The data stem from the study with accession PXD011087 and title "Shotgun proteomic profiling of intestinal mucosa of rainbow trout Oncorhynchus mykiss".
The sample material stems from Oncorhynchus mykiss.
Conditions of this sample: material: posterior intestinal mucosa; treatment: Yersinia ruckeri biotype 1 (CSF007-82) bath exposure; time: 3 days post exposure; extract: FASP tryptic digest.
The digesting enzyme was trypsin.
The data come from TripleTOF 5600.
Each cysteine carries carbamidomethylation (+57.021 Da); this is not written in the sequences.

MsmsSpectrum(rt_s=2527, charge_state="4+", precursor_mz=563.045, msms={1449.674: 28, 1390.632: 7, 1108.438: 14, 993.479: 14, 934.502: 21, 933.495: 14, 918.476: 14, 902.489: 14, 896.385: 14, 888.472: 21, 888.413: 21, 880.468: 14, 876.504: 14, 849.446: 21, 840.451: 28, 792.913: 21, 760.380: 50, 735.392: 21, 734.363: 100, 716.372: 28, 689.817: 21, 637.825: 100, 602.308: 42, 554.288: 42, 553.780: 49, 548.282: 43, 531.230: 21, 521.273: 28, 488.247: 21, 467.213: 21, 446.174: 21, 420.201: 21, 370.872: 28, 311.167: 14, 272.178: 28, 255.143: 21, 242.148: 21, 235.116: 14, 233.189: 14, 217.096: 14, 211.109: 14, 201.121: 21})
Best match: RLEAELGAHEPAIQSVQDTGK
Assignment confidence: highly likely, 90%
Calculated monoisotopic mass: 2248.1448 Da; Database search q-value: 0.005; Observed mass: 2248.151 Da; Residues the ladder does not order: R1-A8, H9-E10, I13-Q14, S15-K21
Fragment assignments:
internal LGA: 242.148
b10^2: 553.780
b11^2: 602.308
b12^2: 637.825
y7: 734.363
y15-18^2: 760.380
b8: 840.451